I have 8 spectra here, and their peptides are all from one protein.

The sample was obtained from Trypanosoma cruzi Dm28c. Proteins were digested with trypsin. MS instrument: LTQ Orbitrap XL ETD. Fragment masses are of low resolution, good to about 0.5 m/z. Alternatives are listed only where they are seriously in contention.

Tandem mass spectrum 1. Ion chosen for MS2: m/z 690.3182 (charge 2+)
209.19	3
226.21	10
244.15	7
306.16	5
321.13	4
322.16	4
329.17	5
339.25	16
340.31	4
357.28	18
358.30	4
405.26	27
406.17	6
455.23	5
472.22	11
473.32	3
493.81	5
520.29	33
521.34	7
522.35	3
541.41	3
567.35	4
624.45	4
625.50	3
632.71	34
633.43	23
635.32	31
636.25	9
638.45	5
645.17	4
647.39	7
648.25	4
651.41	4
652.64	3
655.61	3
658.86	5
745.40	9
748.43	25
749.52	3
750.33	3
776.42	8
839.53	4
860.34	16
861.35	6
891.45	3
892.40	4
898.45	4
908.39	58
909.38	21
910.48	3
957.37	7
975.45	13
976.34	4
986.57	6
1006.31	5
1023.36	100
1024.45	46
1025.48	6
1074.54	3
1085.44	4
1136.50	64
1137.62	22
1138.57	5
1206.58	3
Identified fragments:
306.16	y(2)
405.26	y(3)
520.29	y(4)
635.32	y(5)
748.43	y(6)
908.39	y(7)
1023.36	y(8)
1136.50	y(9)
632.71	y(10)²⁺
244.15	b(2)
357.28	b(3)
472.22	b(4)
745.40	b(6)
860.34	b(7)
975.45	b(8)
1074.54	b(9)
891.45	y(7)-NH3
226.21	b(2)-H2O
339.25	b(3)-H2O
455.23	b(4)-NH3
957.37	b(8)-H2O
329.17	a(3)
358.30	b(3) 13C
406.17	y(3) 13C
473.32	b(4) 13C
521.34	y(4) 13C
636.25	y(5) 13C
749.52	y(6) 13C
861.35	b(7) 13C
909.38	y(7) 13C
976.34	b(8) 13C
1024.45	y(8) 13C
1137.62	y(9) 13C
First choice: DKIDC(+57.02)IDDVMR
ID confidence: almost certain, 99%

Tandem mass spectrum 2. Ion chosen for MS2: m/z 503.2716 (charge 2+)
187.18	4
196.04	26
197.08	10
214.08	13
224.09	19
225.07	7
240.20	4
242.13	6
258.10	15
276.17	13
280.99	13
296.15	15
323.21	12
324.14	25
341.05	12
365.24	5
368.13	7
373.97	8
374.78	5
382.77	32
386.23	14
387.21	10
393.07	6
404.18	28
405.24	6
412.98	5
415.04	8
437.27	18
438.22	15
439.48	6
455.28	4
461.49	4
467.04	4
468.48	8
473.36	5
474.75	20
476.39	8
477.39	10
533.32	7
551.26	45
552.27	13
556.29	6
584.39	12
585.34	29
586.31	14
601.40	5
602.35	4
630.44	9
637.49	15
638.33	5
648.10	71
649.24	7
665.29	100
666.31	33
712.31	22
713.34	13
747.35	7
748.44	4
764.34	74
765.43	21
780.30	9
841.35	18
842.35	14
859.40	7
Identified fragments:
276.17	y(2)
404.18	y(3)
551.26	y(4)
665.29	y(5)
764.34	y(6)
382.77	y(6)²⁺
242.13	b(2)
341.05	b(3)
455.28	b(4)
258.10	y(2)-H2O
386.23	y(3)-H2O
533.32	y(4)-H2O
747.35	y(6)-NH3
224.09	b(2)-H2O
323.21	b(3)-H2O
324.14	b(3)-NH3
437.27	b(4)-H2O
584.39	b(5)-H2O
585.34	b(5)-NH3
712.31	b(6)-H2O
841.35	b(7)-H2O
214.08	a(2)
405.24	y(3) 13C
552.27	y(4) 13C
586.31	b(5)-NH3 13C
666.31	y(5) 13C
748.44	y(6)-NH3 13C
765.43	y(6) 13C
First choice: QLVNFQEK
ID confidence: almost certain, 99%

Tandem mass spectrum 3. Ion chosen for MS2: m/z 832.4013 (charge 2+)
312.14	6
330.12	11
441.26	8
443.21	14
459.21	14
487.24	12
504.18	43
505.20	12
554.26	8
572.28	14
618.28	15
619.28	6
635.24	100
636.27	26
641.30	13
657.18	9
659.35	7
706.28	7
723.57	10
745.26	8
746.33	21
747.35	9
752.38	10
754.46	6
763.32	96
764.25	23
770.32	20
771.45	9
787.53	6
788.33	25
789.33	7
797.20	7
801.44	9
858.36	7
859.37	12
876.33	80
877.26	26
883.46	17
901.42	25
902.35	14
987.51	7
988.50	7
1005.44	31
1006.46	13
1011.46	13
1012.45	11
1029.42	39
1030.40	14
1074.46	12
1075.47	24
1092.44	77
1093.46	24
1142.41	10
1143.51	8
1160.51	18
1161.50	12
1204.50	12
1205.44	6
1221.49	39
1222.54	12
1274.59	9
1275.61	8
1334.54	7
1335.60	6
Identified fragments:
504.18	y(4)
635.24	y(5)
763.32	y(6)
876.33	y(7)
1005.44	y(8)
1092.44	y(9)
1221.49	y(10)
1334.54	y(11)
330.12	b(3)
443.21	b(4)
572.28	b(5)
659.35	b(6)
788.33	b(7)
901.42	b(8)
1029.42	b(9)
1160.51	b(10)
1274.59	b(11)
487.24	y(4)-NH3
618.28	y(5)-NH3
745.26	y(6)-H2O
746.33	y(6)-NH3
858.36	y(7)-H2O
859.37	y(7)-NH3
987.51	y(8)-H2O
988.50	y(8)-NH3
1074.46	y(9)-H2O
1075.47	y(9)-NH3
1204.50	y(10)-NH3
312.14	b(3)-H2O
554.26	b(5)-H2O
641.30	b(6)-H2O
770.32	b(7)-H2O
883.46	b(8)-H2O
1011.46	b(9)-H2O
1142.41	b(10)-H2O
505.20	y(4) 13C
619.28	y(5)-NH3 13C
636.27	y(5) 13C
747.35	y(6)-NH3 13C
764.25	y(6) 13C
771.45	b(7)-H2O 13C
789.33	b(7) 13C
877.26	y(7) 13C
902.35	b(8) 13C
1006.46	y(8) 13C
1030.40	b(9) 13C
1093.46	y(9) 13C
1161.50	b(10) 13C
1205.44	y(10)-NH3 13C
1222.54	y(10) 13C
1275.61	b(11) 13C
1335.60	y(11) 13C
First choice: ISELESELQMNTNR
ID confidence: almost certain, 99%

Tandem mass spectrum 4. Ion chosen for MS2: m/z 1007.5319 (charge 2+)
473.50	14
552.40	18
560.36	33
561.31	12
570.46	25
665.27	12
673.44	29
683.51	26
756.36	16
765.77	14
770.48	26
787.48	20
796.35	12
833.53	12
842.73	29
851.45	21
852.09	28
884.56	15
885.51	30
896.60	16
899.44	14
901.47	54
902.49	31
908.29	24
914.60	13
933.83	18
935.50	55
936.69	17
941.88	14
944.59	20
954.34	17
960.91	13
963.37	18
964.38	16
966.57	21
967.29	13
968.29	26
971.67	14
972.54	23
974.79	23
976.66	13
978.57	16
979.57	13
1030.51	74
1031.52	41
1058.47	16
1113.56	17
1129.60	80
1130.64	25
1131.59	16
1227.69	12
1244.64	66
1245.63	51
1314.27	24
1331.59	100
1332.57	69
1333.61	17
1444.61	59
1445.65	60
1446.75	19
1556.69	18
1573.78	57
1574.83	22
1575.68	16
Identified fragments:
560.36	y(5)
673.44	y(6)
787.48	y(7)
901.47	y(8)
1030.51	y(9)
1129.60	y(10)
1244.64	y(11)
1331.59	y(12)
1444.61	y(13)
1573.78	y(14)
851.45	y(15)²⁺
908.29	y(16)²⁺
570.46	b(5)
683.51	b(6)
770.48	b(7)
885.51	b(8)
1113.56	b(10)
1227.69	b(11)
552.40	b(5)-H2O
966.57	b(9)-H2O
561.31	y(5) 13C
902.49	y(8) 13C
1031.52	y(9) 13C
1130.64	y(10) 13C
1245.63	y(11) 13C
1332.57	y(12) 13C
1445.65	y(13) 13C
1574.83	y(14) 13C
First choice: AQLKELSDVENNLSLANR
ID confidence: almost certain, 99%

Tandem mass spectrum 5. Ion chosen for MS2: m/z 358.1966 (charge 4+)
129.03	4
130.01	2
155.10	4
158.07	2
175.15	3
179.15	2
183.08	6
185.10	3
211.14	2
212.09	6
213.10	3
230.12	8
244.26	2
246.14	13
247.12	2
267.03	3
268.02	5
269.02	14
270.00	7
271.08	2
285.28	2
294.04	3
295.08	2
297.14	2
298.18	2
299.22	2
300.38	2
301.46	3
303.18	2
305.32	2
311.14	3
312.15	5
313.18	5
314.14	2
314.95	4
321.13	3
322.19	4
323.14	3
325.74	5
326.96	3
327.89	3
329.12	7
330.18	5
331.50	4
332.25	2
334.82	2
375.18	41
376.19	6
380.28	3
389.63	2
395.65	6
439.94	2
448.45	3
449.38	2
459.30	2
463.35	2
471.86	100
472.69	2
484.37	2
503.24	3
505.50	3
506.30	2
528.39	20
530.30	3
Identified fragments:
175.15	y(1)
246.14	y(2)
375.18	y(3)
471.86	b(8)²⁺
528.39	b(9)²⁺ or y(9)-H2O²⁺
376.19	y(3) 13C
First choice: LKDDKINDLEAR
ID confidence: highly likely, 95%

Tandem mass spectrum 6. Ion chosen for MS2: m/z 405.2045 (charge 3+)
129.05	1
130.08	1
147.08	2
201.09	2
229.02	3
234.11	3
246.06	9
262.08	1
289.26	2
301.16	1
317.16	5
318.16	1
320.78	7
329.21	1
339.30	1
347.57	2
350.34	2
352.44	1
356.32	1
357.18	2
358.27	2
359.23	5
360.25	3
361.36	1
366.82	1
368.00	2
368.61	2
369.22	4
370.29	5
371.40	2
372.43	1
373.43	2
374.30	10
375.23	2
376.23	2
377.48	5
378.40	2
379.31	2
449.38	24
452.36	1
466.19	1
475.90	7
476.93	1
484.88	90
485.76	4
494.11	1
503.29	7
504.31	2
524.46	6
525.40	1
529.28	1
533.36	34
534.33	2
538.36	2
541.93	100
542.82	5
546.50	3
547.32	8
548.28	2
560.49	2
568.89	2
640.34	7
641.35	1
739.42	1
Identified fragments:
503.29	y(5)
640.34	y(6)
320.78	y(6)²⁺
370.29	y(7)²⁺
541.93	y(11)²⁺
246.06	b(2)
229.02	b(2)-NH3
449.38	y(9)²⁺ or b(9)²⁺
484.88	y(10)²⁺ or b(10)²⁺
504.31	y(5) 13C
641.35	y(6) 13C
First choice: MNASAVHGEAVK
ID confidence: almost certain, 99%

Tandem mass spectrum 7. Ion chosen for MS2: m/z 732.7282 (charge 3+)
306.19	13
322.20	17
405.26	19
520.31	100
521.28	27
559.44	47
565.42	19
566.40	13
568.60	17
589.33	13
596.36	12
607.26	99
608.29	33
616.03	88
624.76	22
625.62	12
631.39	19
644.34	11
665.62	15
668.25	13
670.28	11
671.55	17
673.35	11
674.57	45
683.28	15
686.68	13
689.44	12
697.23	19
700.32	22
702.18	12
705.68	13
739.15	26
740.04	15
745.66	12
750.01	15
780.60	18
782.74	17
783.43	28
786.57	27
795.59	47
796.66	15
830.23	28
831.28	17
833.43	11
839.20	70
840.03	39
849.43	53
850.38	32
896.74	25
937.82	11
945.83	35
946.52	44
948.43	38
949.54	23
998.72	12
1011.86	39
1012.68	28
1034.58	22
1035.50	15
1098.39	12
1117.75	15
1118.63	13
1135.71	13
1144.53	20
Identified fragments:
306.19	y(2)
405.26	y(3)
520.31	y(4)
607.26	y(5)
849.43	y(7)
948.43	y(8)
631.39	y(11)²⁺
998.72	y(19)²⁺
1034.58	b(11)
1135.71	b(12)
568.60	b(12)²⁺
624.76	b(13)²⁺
674.57	b(14)²⁺
739.15	b(15)²⁺
795.59	b(16)²⁺
839.20	b(17)²⁺
896.74	b(18)²⁺
945.83	b(19)²⁺
1011.86	b(20)²⁺
589.33	y(5)-H2O
596.36	b(7)-H2O
559.44	b(12)-H2O²⁺
616.03	b(13)-H2O²⁺
786.57	b(16)-H2O²⁺
521.28	y(4) 13C
608.29	y(5) 13C
850.38	y(7) 13C
949.54	y(8) 13C
1035.50	b(11) 13C
First choice: TVVADGAHLAVTIVELSDVMR
ID confidence: almost certain, 99%

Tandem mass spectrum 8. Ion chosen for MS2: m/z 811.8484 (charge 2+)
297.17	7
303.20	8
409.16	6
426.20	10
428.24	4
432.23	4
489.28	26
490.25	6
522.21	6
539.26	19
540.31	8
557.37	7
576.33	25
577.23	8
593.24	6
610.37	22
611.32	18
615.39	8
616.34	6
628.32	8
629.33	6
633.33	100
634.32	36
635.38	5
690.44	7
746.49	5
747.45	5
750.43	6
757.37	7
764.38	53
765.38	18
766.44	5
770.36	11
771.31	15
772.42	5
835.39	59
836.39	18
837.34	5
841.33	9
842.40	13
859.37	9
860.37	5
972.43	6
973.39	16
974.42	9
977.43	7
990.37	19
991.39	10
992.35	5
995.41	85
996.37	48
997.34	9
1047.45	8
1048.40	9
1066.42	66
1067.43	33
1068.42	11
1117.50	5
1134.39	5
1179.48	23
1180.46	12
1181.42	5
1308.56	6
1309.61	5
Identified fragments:
303.20	y(2)
432.23	y(3)
489.28	y(4)
576.33	y(5)
633.33	y(6)
764.38	y(7)
835.39	y(8)
995.41	y(9)
1066.42	y(10)
1179.48	y(11)
1308.56	y(12)
690.44	y(13)²⁺
557.37	b(5)
628.32	b(6)
859.37	b(8)
990.37	b(9)
1047.45	b(10)
1134.39	b(11)
615.39	y(6)-H2O
409.16	y(8)-H2O²⁺
977.43	y(9)-H2O
1048.40	y(10)-H2O
297.17	b(3)-H2O
426.20	b(4)-H2O
539.26	b(5)-H2O
610.37	b(6)-H2O
770.36	b(7)-H2O
771.31	b(7)-NH3
841.33	b(8)-H2O
842.40	b(8)-NH3
972.43	b(9)-H2O
973.39	b(9)-NH3
1117.50	b(11)-NH3
490.25	y(4) 13C
577.23	y(5) 13C
634.32	y(6) 13C
765.38	y(7) 13C
772.42	b(7)-NH3 13C
836.39	y(8) 13C
860.37	b(8) 13C
974.42	b(9)-NH3 13C
991.39	b(9) 13C
996.37	y(9) 13C
1067.43	y(10) 13C
1180.46	y(11) 13C
1309.61	y(12) 13C
First choice: ENAELAC(+57.02)AMGSGEQR
ID confidence: almost certain, 99%

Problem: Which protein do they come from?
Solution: C2 domain-containing protein (TCDM_11424, V5B4V3).

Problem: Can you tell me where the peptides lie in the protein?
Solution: AQLKELSDVENNLSLANR (51-68), MNASAVHGEAVK (90-101), ISELESELQMNTNR (318-331), DKIDCIDDVMR (523-533), ENAELACAMGSGEQR (555-569), LKDDKINDLEAR (616-627), QLVNFQEK (703-710), TVVADGAHLAVTIVELSDVMR (755-775).

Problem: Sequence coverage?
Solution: In residues: 111 of 934, or 12%.